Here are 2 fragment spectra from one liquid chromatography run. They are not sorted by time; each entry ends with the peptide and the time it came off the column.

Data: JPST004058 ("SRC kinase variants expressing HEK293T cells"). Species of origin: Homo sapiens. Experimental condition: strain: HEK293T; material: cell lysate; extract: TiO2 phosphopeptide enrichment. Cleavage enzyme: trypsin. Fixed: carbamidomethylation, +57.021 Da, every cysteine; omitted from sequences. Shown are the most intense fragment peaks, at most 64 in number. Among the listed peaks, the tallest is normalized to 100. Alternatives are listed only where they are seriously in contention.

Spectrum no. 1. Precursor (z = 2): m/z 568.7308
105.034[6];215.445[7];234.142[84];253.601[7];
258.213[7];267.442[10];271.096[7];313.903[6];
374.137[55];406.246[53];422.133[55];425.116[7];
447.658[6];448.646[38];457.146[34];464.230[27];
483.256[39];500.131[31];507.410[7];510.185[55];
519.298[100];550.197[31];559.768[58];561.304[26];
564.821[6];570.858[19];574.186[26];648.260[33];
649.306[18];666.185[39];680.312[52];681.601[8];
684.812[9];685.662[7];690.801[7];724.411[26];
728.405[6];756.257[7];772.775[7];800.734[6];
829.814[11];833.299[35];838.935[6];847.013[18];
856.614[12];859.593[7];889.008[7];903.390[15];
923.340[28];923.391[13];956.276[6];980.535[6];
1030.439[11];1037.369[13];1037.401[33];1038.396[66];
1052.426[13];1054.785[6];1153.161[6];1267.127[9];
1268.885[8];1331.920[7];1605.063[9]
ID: VNY(ph)DTTESK
Certainty: 99%
Not ruled out: none found
Fragment annotation: y2+ = 234.142, b3+ = 457.146, y4+ = 464.230, y8-H2O++ = 510.185, y6+ = 680.312, b6-H2O+ = 756.257, y7+ = 923.340, y8+ = 1037.369
tR = 9.4 min

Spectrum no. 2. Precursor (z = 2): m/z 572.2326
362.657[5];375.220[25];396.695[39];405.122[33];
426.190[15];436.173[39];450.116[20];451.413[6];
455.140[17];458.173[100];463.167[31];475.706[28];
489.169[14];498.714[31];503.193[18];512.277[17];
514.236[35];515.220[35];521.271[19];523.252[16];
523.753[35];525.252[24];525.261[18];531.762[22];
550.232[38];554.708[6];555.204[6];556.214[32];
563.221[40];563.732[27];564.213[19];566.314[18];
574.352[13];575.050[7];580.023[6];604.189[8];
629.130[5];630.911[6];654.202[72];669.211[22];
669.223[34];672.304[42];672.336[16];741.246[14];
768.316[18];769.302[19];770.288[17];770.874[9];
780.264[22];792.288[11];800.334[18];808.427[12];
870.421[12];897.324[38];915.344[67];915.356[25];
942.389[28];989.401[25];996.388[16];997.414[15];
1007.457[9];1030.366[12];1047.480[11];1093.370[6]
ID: DLY(ph)CHKVE
Certainty: 99%
Not ruled out: none found
Fragment annotation: y3+ = 375.220, internal-CHK = 426.190, y6++ = 458.173, y4+ = 512.277, internal-CHKV = 525.252, parent-H2O++ = 563.221, internal-LY(ph)CH = 654.202, internal-Y(ph)CHK = 669.211, y5+ = 672.304, b6+ = 897.324, y6+ = 915.344, b7+ = 996.388
tR = 15.1 min